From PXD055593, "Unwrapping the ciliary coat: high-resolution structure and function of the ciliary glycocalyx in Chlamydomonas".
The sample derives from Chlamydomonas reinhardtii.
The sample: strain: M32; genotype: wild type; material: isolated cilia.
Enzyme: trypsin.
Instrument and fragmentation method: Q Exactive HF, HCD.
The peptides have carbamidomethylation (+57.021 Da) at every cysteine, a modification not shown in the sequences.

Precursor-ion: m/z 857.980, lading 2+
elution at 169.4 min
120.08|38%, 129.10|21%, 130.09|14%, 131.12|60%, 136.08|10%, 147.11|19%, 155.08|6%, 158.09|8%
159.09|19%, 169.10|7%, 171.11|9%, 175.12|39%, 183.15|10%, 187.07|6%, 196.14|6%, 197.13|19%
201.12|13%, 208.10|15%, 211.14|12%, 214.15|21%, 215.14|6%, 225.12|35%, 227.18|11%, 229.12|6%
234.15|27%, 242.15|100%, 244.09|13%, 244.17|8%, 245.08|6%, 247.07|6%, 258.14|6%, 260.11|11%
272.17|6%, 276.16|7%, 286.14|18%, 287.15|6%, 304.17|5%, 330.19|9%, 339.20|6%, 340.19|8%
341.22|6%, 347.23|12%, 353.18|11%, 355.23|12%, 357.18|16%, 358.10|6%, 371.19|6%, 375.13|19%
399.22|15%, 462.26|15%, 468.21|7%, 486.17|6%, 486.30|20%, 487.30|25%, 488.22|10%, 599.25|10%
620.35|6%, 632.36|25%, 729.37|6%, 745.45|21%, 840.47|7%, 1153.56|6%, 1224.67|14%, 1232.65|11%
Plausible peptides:
* LQLQDMQLLGLDLSK (prob. 99%)
Calculated mass: 1713.9335 Da
Share of listed intensity explained: 44%
Backbone bonds with an ion: 10 of 14
Observed mass: 1713.945 Da
Ions assigned: y1-18 = 129.10, y1-17 = 130.09, y1 = 147.11, a2 = 214.15, b2-17 = 225.12, y2 = 234.15, b2 = 242.15, internal-GLD = 286.14, y3 = 347.23, b3 = 355.23, internal-LQD = 357.18, internal-QDM = 375.13, internal-LGLD = 399.22, y4 = 462.26, internal-LQDM = 488.22, y6 = 632.36, b6 = 729.37, y7 = 745.45, y11 = 1232.65